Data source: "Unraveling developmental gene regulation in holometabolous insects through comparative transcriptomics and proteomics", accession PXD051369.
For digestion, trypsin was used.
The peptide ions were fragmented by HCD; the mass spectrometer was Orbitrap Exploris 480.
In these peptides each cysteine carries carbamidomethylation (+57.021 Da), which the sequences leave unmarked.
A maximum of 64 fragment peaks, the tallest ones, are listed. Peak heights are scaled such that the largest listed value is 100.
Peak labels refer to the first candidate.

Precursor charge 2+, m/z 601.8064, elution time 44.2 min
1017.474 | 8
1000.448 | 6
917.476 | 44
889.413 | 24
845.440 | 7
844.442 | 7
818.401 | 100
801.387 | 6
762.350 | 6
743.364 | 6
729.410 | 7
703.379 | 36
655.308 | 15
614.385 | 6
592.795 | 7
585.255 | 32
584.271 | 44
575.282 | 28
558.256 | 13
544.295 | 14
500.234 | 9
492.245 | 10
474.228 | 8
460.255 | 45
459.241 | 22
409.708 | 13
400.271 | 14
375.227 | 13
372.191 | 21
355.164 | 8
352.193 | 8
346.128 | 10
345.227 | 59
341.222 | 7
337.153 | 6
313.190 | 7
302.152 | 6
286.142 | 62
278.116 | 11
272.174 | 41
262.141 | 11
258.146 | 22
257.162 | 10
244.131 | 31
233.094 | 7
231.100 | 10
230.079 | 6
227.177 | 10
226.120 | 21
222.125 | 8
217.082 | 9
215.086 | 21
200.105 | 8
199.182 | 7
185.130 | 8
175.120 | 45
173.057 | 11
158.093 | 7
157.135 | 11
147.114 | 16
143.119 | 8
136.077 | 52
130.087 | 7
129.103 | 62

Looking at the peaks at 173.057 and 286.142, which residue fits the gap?
The gap is 113.085, which matches leucine or isoleucine (L/I), residue mass 113.084.

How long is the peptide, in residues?
11 amino acid residues.

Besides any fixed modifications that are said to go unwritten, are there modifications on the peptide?
Affirmative: deamidation on N8.

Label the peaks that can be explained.
y(1)-NH3 (158.093), b(2) (173.057), y(1) (175.120), int(DK) (244.131), a(3) (258.146), b(3) (286.142), y(3) (345.227), y(6)^2 (352.193), y(7)^2 (409.708), y(8)^2 (459.241), y(4) (460.255), b(5) (500.234), y(10)^2 (544.295), y(5)-NH3 (558.256), y(5) (575.282), y(6) (703.379), b(7) (743.364), y(7)-NH3 (801.387), y(7) (818.401), y(8) (917.476)

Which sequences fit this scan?
1. DGLVDKDN(+0.98)GIR [confident, 99%]

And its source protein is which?
acetyl-CoA C-acyltransferase (A0A8R2R375), residues 267 to 277.

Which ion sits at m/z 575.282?
The peak at m/z 575.282 is the ion y(5), which here means the last 5 residues (DNGIR), charge 1+.

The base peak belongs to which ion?
The ion y(7) accounts for m/z 818.401: the last 7 residues (DKDNGIR), charge 1+.

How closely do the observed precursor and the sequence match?
The error is +3.6 ppm relative to the theoretical m/z of 601.8042.